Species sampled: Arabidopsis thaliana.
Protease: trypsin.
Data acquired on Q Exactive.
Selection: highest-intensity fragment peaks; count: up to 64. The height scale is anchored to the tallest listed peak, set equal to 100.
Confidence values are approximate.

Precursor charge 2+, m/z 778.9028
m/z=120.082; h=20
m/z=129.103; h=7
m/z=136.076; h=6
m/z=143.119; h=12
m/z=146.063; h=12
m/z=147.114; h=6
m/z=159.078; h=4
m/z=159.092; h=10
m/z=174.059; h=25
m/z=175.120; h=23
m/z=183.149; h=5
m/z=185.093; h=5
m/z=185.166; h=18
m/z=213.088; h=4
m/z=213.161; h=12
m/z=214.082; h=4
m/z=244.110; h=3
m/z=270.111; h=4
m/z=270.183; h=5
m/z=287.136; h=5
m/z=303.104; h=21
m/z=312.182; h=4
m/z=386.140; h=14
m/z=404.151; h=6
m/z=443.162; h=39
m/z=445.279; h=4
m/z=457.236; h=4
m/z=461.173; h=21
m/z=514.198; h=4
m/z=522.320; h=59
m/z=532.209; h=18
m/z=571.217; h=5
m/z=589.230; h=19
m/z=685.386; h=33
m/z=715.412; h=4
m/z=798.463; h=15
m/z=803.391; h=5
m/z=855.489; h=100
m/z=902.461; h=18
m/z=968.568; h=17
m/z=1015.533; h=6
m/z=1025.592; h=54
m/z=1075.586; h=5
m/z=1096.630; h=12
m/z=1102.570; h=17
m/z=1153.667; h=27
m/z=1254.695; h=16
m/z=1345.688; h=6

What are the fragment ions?
175.12 is y1 +R; 312.18 is y2 +H; 522.32 is y4 +PL; 685.39 is y5 +Y; 798.46 is y6 +L; 855.49 is y7 +G; 968.57 is y8 +I; 1025.59 is y9 +G; 1096.63 is y10 +A; 1153.67 is y11 +G; 1254.70 is y12 +T; 174.06 is b1 +[+42.0106]-M; 303.10 is b2 +E; 404.15 is b3 +T; 461.17 is b4 +G; 532.21 is b5 +A; 589.23 is b6 +G; 386.14 is b3-H2O; 443.16 is b4-H2O; 514.20 is b5-H2O; 571.22 is b6-H2O; 146.06 is a1; 159.08 is int(TG); 287.14 is int(TGAG); 136.08 is immonium Y

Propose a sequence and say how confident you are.
  [+42.0106]-METGAGIGLYPLHR 0.99

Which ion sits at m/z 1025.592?
Peak m/z 1025.592 -> y9: the last 9 residues (GIGLYPLHR), charge 1+.

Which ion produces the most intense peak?
The signal at m/z 855.489 corresponds to y7, namely the last 7 residues (GLYPLHR), charge 1+.